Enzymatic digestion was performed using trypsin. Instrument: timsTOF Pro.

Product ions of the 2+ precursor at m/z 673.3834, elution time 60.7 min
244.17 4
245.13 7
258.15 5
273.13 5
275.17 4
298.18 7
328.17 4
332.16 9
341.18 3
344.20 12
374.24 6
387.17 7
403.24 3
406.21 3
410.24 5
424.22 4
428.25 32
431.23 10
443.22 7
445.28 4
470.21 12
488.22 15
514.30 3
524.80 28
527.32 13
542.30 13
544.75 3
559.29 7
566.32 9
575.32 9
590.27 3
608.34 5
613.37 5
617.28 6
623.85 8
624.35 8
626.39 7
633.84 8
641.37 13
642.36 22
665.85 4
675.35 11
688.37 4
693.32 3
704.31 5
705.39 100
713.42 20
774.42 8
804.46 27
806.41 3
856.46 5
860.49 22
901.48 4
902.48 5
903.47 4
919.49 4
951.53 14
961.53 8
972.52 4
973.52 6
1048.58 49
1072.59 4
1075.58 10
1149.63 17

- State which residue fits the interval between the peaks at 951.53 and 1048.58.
  The difference is 97.05, which corresponds to proline (P), residue mass 97.05.

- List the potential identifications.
  VPTPFVPYAVQK (confident)

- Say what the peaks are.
  int PF: 245.13
y2-NH3: 258.15
y2: 275.17
b3: 298.18
int PYA: 332.16
int PFV: 344.20
y3: 374.24
y4-NH3: 428.25
int VPYA: 431.23
y4: 445.28
a5: 514.30
y9(2+): 524.80
b5: 542.30
int PYAVQ: 559.29
y10-H2O(2+): 566.32
y10(2+): 575.32
y5: 608.34
a6: 613.37
y11(2+): 623.85
y11(2+) isotope: 624.35
b6: 641.37
int PFVPYA: 675.35
y6-NH3: 688.37
y6: 705.39
y7: 804.46
b8: 901.48
y8: 951.53
b9: 972.52
y9: 1048.58
y10: 1149.63